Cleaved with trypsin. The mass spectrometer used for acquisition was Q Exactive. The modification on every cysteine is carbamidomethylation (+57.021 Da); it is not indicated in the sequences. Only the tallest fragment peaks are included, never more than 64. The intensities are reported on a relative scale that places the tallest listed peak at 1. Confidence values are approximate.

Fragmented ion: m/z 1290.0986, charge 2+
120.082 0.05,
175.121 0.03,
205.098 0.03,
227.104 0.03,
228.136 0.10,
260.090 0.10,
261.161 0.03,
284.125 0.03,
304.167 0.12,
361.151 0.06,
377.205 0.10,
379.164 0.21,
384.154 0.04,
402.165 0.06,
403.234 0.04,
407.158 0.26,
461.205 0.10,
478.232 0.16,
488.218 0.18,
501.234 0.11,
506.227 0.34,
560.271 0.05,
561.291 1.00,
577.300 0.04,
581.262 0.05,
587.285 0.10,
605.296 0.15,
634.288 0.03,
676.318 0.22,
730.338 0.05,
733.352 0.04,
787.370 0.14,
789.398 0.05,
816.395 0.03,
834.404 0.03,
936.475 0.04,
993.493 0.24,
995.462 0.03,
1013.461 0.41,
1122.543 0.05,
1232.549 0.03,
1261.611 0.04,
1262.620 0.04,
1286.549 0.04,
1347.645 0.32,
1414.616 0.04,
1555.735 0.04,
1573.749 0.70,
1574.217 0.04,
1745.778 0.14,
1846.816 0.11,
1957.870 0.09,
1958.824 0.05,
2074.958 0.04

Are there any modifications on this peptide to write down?
Modifications to report: none.

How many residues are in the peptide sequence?
The peptide is 25 residues long.

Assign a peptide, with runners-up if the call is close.
SDGFVVQTGDPEGPAEGFIDPSTEK
Probability: 99%
Not ruled out: none found

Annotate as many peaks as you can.
120.082 imm F, 205.098 internal GF, 227.104 internal PE, 228.136 internal VQ, 260.090 b3, 261.161 internal FI, 284.125 internal PEG, 304.167 internal GFV, 377.205 y3, 379.164 a4, 402.165 internal QTGD, 403.234 internal GFVV, 407.158 b4, 478.232 a5, 488.218 b5-H2O, 506.227 b5, 561.291 y5, 577.300 a6, 581.262 internal PEGPAE, 587.285 b6-H2O, 605.296 b6, 676.318 y6, 730.338 y14-NH3(2+), 733.352 b7, 787.370 y15(2+), 789.398 y7, 816.395 b8-H2O, 834.404 b8, 936.475 y8, 993.493 y9, 1122.543 y10, 1232.549 b12, 1347.645 y13, 1555.735 y15-H2O, 1573.749 y15, 1745.778 y17, 1957.870 y19-NH3

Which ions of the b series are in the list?
b3, b4, b5, b6, b7, b8 and b12.

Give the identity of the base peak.
m/z 561.291 is due to y5, that is, the last 5 residues (PSTEK), charge 1+.